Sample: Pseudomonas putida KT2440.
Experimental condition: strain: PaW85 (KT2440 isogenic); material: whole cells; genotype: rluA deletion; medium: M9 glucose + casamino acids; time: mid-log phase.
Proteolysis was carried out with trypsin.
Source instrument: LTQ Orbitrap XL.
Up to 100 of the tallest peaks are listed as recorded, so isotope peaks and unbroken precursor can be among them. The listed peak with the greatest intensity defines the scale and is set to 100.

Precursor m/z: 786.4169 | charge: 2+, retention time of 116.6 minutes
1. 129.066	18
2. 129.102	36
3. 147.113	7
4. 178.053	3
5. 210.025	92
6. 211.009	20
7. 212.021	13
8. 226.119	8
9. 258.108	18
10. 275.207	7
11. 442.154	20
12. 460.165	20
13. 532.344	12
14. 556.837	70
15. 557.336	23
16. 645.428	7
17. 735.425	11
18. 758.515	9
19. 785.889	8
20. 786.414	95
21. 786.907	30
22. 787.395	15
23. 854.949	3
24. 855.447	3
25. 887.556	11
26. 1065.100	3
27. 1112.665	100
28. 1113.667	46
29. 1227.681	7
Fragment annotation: 147.113 y1 +K, 275.207 y2 +K, 532.344 y5 +ASV, 645.428 y6 +I, 758.515 y7 +I, 887.556 y8 +E, 1112.665 y10 +PQ, 556.837 y10(2+), 1227.681 y11 +D, 129.066 b2 +AG, 258.108 b3 +E, 460.165 b5 +SD, 129.102 y1-H2O, 442.154 b5-H2O, 786.414 precursor(2+), 226.119 int. PQ, 557.336 y10(2+) M+1, 1113.667 y10 M+1
Proposed peptides:
1. AGESDPQEIIASVKK - 0.99
Protein's organism: Pseudomonas putida | Observed mass: 1570.819 Da | Residues the ladder does not order: A1-G2, P6-Q7, A11-V13